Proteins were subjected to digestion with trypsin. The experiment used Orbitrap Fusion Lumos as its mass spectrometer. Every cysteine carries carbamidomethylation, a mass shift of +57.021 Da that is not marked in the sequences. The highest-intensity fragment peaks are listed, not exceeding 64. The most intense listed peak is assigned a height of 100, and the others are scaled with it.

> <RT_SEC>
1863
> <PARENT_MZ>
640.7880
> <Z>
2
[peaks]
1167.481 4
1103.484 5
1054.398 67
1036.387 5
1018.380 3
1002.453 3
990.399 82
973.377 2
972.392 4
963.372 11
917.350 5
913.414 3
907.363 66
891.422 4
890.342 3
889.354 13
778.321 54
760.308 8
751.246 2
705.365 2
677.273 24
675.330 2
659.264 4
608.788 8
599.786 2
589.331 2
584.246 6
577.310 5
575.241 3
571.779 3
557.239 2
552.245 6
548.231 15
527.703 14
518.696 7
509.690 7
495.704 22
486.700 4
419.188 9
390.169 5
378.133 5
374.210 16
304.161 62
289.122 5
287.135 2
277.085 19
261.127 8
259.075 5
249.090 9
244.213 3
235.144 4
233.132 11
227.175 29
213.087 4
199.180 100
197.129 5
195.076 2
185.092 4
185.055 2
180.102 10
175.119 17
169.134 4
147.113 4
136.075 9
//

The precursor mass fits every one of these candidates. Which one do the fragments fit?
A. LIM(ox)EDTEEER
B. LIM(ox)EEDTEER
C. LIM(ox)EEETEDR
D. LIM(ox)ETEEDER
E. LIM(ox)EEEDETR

The answer is D, LIM(ox)ETEEDER. The counts of b and y ions that match are 10 for A, 10 for B, 10 for C, 13 for D and 9 for E.

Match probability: 99%
Peak annotations: 175.12: y1; 199.18: a2; 227.18: b2; 233.13: int. IM(ox)-CO; 249.09: int. M(ox)E-CO; 259.08: int. M(ox)E-H2O; 261.13: int. IM(ox); 277.09: int. M(ox)E; 287.14: y2-NH3; 304.16: y2; 374.21: b3; 378.13: int. M(ox)ET; 390.17: int. IM(ox)E; 419.19: y3; 495.70: y8-CH4SO²⁺; 518.70: y8-H2O²⁺; 527.70: y8²⁺; 548.23: y4; 552.25: y9-CH4SO²⁺; 575.24: y9-H2O²⁺; 584.25: y9²⁺; 608.79: prec-CH4SO²⁺; 659.26: y5-H2O; 677.27: y5; 760.31: y6-H2O; 778.32: y6; 889.35: y7-H2O; 890.34: y7-NH3; 907.36: y7; 913.41: b8-CH4SO; 990.40: y8-CH4SO; 1036.39: y8-H2O; 1054.40: y8; 1103.48: y9-CH4SO; 1167.48: y9